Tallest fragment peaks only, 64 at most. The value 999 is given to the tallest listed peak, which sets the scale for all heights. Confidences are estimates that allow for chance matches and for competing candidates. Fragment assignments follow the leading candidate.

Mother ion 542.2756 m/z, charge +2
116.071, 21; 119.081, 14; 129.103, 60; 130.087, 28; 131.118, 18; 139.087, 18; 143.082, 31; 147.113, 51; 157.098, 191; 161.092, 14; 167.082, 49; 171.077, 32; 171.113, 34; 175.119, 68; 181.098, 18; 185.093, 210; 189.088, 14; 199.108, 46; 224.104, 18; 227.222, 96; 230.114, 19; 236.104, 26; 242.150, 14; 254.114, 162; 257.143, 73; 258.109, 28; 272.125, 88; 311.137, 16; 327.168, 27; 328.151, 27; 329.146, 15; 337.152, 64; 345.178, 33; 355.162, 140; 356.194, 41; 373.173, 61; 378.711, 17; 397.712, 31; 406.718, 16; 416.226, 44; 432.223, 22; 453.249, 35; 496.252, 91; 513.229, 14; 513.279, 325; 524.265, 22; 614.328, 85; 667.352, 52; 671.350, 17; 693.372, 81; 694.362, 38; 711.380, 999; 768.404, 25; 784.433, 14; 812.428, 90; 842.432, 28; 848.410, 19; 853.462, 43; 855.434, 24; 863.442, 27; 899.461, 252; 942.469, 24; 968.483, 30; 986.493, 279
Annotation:
y1+ +R 175.119
y4+ +PSG 416.226
y5+ +P 513.279
y5++ 257.143
y6+ +T 614.328
y7+ +P 711.380
y7++ 356.194
y8+ +T 812.428
y8++ 406.718
y9+ +S 899.461
y10+ +S 986.493
b2+ +PS 185.093
b3+ +S 272.125
b4+ +T 373.173
y5-NH3+ 496.252
y7-H2O+ 693.372
y8-H2O++ 397.712
y10-H2O+ 968.483
b2-H2O+ 167.082
b3-H2O+ 254.114
b4-H2O+ 355.162
a2+ 157.098
a4+ 345.178
int(ST-CO) 161.092
int(ST-H2O) 171.077
int(TP-CO) 171.113
int(TP-H2O) 181.098
int(ST) 189.088
int(TP) 199.108
Candidate: PSSTPTPPSGR - confident
Calculated mass: 1082.5356 Da | Error: +0.9 ppm | Organism: Danio rerio | Residues whose order the peaks leave open: P8-G10

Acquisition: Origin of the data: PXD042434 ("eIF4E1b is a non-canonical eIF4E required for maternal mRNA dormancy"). Derived from Danio rerio. Digestion enzyme: trypsin. Fragmentation | HCD.